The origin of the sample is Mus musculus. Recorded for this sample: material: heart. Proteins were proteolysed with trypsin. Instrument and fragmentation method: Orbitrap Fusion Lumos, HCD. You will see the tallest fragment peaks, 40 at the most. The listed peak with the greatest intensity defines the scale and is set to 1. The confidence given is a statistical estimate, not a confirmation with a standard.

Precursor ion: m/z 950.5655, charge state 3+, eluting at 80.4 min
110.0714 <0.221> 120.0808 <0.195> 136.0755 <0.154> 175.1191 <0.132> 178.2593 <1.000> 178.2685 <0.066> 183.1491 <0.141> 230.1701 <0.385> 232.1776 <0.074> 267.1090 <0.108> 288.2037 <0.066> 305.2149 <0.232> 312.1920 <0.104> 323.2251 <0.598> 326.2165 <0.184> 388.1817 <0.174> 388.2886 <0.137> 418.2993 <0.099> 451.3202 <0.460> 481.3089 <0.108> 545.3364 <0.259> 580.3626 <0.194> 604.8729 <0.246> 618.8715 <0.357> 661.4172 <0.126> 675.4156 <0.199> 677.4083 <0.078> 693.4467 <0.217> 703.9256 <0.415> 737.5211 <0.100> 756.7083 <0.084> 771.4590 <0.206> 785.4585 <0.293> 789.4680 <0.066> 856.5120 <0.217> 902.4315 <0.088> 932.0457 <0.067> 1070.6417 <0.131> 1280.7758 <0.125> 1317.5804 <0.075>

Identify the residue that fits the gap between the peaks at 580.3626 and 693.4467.
The spacing comes out at 113.0841. That corresponds to leucine or isoleucine (L/I), residue mass 113.0841.

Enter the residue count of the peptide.
Its length is 16 residues.

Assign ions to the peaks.
y1 +K(+304.21) 451.32
y2 +E 580.36
y3 +L 693.45
y4 +Y 856.51
y6 +TL 1070.64
y8 +PI 1280.78
b1 +(+304.21)-K(+304.21) 737.52
b3^2 +HS 481.31
b4^2 +Q 545.34
b5^2 +F 618.87
b6^2 +I 675.42
b7^2 +G 703.93
b8^2 +Y 785.46
b11-H2O^2 932.05
internal-PIT 312.19
H immonium 110.07
F immonium 120.08
Y immonium 136.08
whole tag 305.21

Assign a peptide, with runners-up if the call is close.
* (+304.21)-K(+304.21)HSQFIGYPITLYLEK(+304.21), firm, 99%

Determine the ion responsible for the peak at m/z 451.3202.
The peak at m/z 451.3202 is assigned to y1, which represents the last residue (K), charge 1+.

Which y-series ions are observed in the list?
y1, y2, y3, y4, y6 and y8.

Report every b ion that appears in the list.
b1, b3, b4, b5, b6, b7 and b8.

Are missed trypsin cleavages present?
Yes: after K1 (1 in all).